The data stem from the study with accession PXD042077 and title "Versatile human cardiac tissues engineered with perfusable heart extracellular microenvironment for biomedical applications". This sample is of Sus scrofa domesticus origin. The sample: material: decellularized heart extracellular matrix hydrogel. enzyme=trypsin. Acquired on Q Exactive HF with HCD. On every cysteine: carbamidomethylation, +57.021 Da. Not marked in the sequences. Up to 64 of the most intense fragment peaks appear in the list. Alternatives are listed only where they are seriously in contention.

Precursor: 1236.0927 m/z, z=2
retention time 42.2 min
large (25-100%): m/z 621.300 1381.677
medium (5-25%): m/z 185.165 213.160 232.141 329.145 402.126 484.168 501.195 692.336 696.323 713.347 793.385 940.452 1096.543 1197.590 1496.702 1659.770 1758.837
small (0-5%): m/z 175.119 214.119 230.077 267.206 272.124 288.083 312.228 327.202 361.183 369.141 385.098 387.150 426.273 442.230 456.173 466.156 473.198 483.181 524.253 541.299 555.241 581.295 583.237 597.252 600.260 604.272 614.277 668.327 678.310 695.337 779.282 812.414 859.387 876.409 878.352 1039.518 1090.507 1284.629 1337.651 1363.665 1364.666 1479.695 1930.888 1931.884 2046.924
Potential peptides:
1) VLVNDGDVYDPSTGVFTAPYEGR | near certain, 99%
Chemical formula: C110H163N27O38
Theoretical neutral mass: 2470.1652 Da
Precursor mass error: +2.3 ppm
Backbone bonds with an ion: 19 of 22
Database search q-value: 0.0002
Organism: Sus scrofa
Observed mass: 2470.171 Da
Order not fixed by the main ion series: V1-L2, G6-D7, P19-Y20
Assigned peaks:
* 175.119 = y(1)
* 185.165 = a(2)
* 213.160 = b(2)
* 214.119 = int VN
* 230.077 = int ND
* 232.141 = y(2)
* 272.124 = int GDV
* 288.083 = int DGD
* 312.228 = b(3)
* 327.202 = int LVN
* 329.145 = int VND
* 361.183 = y(3)
* 387.150 = int DGDV
* 402.126 = int NDGD
* 426.273 = b(4)
* 442.230 = int LVND
* 541.299 = b(5)
* 581.295 = b(6)-NH3
* 604.272 = y(5)-NH3
* 621.300 = y(5)
* 692.336 = y(6)
* 695.337 = b(7)-H2O
* 696.323 = b(7)-NH3
* 713.347 = b(7)
* 793.385 = y(7)
* 812.414 = b(8)
* 940.452 = y(8)
* 1039.518 = y(9)
* 1090.507 = b(10)
* 1096.543 = y(10)
* 1197.590 = y(11)
* 1284.629 = y(12)
* 1363.665 = y(13)-H2O
* 1364.666 = y(13)-H2O iso1
* 1381.677 = y(13)
* 1496.702 = y(14)
* 1659.770 = y(15)
* 1758.837 = y(16)
* 1930.888 = y(18)
* 1931.884 = y(18) iso1